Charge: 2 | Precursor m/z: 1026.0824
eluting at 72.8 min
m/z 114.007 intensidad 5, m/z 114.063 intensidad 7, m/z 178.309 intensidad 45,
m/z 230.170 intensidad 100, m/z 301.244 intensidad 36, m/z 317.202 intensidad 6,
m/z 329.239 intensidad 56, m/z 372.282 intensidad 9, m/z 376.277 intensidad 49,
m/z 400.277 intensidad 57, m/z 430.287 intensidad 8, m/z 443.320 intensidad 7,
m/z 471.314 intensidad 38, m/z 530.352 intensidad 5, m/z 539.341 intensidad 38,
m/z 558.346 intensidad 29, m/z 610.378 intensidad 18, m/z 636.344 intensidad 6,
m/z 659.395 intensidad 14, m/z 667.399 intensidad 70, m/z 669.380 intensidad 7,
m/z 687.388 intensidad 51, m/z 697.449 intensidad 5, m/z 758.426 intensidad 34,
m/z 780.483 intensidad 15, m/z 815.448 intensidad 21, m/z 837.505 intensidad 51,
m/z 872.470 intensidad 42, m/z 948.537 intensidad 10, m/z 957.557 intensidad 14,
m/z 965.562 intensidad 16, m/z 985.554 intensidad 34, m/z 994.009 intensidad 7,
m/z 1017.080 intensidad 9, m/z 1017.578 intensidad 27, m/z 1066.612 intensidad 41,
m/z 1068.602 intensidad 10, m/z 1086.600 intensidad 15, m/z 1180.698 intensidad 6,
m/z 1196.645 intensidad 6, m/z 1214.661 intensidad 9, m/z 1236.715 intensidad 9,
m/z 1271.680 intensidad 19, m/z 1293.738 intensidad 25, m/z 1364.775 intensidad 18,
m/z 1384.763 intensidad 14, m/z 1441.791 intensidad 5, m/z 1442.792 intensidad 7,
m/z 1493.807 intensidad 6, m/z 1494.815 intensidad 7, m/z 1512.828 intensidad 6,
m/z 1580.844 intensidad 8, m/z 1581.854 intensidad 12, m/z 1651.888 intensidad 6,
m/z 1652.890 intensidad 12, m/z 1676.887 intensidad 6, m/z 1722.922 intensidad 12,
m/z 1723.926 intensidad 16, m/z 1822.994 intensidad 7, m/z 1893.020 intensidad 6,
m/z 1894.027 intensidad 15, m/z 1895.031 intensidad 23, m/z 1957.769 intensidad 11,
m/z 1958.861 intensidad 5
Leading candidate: (tmt)-VAASEAGGITQGIGAYK(tmt)
Conf.: 99%
Close rivals: nothing close
Modifications: a TMT 6/10/11-plex tag on the N-terminus and a TMT 6/10/11-plex tag on K17; Molecular formula: C85[13C]8H153N21[15N]2O28; Monoisotopic mass: 2050.1464 Da; Explained intensity: 86%; Observed mass: 2050.150 Da; Stretches of unproven order: none
Assignments:
- 230.170: cleaved tag
- 301.244: a1
- 329.239: b1
- 372.282: a2
- 376.277: y1
- 400.277: b2
- 443.320: a3
- 471.314: b3
- 530.352: a4
- 539.341: y2
- 558.346: b4
- 610.378: y3
- 659.395: a5
- 667.399: y4
- 669.380: b5-H2O
- 687.388: b5
- 758.426: b6
- 780.483: y5
- 815.448: b7
- 837.505: y6
- 872.470: b8
- 948.537: y7-NH3
- 957.557: a9
- 965.562: y7
- 985.554: b9
- 1017.080: precursor-H2O²⁺
- 1017.578: precursor-NH3²⁺
- 1066.612: y8
- 1086.600: b10
- 1196.645: b11-H2O
- 1214.661: b11
- 1236.715: y10
- 1271.680: b12
- 1293.738: y11
- 1364.775: y12
- 1384.763: b13
- 1441.791: b14
- 1442.792: b14 13C
- 1493.807: y13
- 1494.815: b15-H2O
- 1512.828: b15
- 1580.844: y14
- 1581.854: y14 13C
- 1651.888: y15
- 1652.890: y15 13C
- 1722.922: y16
- 1723.926: y16 13C

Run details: The sample comes from Arabidopsis thaliana. Conditions of this sample: strain: Col-4; material: seedlings; genotype: wild type; medium: half-strength Murashige and Skoog, 1% sucrose, agar; fraction: 5. The sample was digested using trypsin. For these measurements the instrument was Orbitrap Fusion Lumos and fragmentation was done by HCD.